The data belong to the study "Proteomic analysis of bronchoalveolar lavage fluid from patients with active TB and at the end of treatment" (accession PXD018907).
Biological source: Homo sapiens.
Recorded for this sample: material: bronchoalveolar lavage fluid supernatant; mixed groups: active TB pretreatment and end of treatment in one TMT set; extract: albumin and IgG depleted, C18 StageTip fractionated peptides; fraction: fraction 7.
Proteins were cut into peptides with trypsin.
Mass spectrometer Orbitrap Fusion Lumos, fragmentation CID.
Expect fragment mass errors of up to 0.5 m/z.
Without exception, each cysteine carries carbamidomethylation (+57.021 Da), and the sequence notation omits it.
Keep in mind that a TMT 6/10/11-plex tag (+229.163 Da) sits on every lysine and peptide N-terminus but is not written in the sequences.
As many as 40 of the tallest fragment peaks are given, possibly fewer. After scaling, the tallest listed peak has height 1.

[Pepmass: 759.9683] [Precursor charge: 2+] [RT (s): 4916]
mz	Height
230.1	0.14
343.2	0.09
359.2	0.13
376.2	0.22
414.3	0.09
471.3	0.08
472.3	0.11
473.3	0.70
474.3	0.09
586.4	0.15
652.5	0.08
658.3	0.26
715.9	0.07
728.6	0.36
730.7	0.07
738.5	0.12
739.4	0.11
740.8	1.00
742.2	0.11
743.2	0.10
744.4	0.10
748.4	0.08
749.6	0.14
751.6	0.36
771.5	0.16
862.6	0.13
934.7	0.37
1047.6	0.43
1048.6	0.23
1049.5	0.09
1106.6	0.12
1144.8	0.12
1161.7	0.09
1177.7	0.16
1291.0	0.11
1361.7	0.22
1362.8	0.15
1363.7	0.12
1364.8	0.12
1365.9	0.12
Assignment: LAGPVAEYLK
Confidence: 0.99
Other candidates: n/a
Theoretical neutral mass: 1517.9223 Da
Error: -0.2 ppm
Cleavages seen: 5 of 9
Source protein: Adenylyl cyclase-associated protein 1 (CAP1, Q01518)
Protein positions: 51-60
Organism: Homo sapiens
Neutral mass: 1517.922 Da
Ions assigned: b(1) (343.2) | y(1)-NH3 (359.2) | y(1) (376.2) | b(2) (414.3) | y(2)-NH3 (472.3) | y(3) (652.5) | b(6) (738.5)